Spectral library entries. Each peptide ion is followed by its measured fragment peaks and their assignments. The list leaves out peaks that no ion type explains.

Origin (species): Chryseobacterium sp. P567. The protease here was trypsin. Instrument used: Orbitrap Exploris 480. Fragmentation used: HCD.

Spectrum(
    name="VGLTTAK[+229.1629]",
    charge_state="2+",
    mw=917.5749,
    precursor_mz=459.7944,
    MZ=np.array([819.512,762.493,649.408,631.398,548.360,530.350,447.313,401.255,376.276,372.744,371.229,353.218,316.203,272.161,270.181,254.150,230.170,215.139,203.103,197.128,187.144,185.092,175.108,171.113,157.097,143.118]),
    int=np.array([0.145,0.039,0.824,0.048,1.000,0.049,0.948,0.071,0.582,0.041,0.038,0.048,0.043,0.126,0.090,0.099,0.164,0.113,0.069,0.044,0.071,0.093,0.083,0.062,0.219,0.117]),
    label=["y6","y5","y4","y4-H2O","y3","y3-H2O","y2","y6-H2O^2+","y1","y5-H2O^2+","b4","b4-H2O","y4-H2O^2+","internal GLT","b3","internal GLT-H2O","cleaved tag","internal LT","internal TT","internal LT-H2O","internal LT-CO","internal TT-H2O","internal TT-CO","internal GL","b2","internal GL-CO"]
)
Certainty: 98%

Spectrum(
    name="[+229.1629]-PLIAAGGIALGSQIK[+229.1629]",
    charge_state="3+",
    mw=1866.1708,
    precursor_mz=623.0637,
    MZ=np.array([1106.713,993.628,945.591,922.591,894.596,874.554,809.507,761.471,752.486,744.447,743.461,704.449,695.465,617.418,600.392,553.391,489.359,440.307,376.276,230.170,216.098,185.128,157.133]),
    int=np.array([0.033,0.308,0.066,0.226,0.049,0.115,1.000,0.459,0.091,0.037,0.062,0.143,0.111,0.117,0.054,0.134,0.398,0.067,0.498,0.120,0.042,0.037,0.053]),
    label=["b10","b9","y7","b8","a8","y6","b7","y5","b6","y5-NH3","y5-H2O","y4","b5","y3","y3-NH3","b3","y2","b2","y1","cleaved tag","internal SQ","internal IA","internal IA-CO"]
)
Certainty: 99%

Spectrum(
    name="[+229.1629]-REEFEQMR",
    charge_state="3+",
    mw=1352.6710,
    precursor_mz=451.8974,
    MZ=np.array([710.327,627.329,563.260,524.766,498.288,460.738,434.219,322.682,230.170,175.119,158.092,120.081,112.087]),
    int=np.array([0.434,0.419,0.551,0.638,0.356,0.632,0.507,0.477,1.000,0.889,0.290,0.816,0.213]),
    label=["y5","b3-NH3","y4","b6^2+","b2-NH3","b5^2+","y3","b3^2+","cleaved tag","y1","y1-NH3","imm. F","imm. R-NH3"]
)
Certainty: 99%